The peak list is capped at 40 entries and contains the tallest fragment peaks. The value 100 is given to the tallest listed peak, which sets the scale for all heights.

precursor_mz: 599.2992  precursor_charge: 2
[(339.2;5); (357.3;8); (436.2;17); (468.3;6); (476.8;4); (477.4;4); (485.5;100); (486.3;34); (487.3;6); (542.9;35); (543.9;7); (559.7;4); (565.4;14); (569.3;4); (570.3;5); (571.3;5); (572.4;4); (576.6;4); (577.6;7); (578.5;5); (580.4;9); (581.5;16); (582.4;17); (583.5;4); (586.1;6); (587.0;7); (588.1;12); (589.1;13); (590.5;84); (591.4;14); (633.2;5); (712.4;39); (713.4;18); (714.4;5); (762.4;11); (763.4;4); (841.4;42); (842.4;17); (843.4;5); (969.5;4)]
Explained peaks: y7++ (485.5) | precursor-H2O++ (590.5) | y6 (841.4) | y5 (712.4) | y8++ (542.9) | y5 isotope (713.4) | y6 isotope (842.4) | y3 (436.2) | y4 (565.4) | b6 (762.4) | b3 (357.3) | b4-H2O (468.3) | b5 (633.2) | b3-H2O (339.2) | y7 (969.5) | b6 isotope (763.4)
Sequence: IDKEFENFR
Posterior probability: 0.99
Modifications: none; Chemical formula: C54H80N14O17; Calculated monoisotopic mass: 1196.5826 Da; Mass error: +1.1 ppm; Share of listed intensity explained: 67%; Backbone bonds with an ion: 6 of 8; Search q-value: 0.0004; Precursor neutral mass: 1196.584 Da

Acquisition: The study covers Streptococcus agalactiae FSL S3-026 and Streptococcus dysgalactiae subsp. equisimilis SK1249. Enzymatic digestion was performed using trypsin. Fragment tolerance: 0.5 m/z.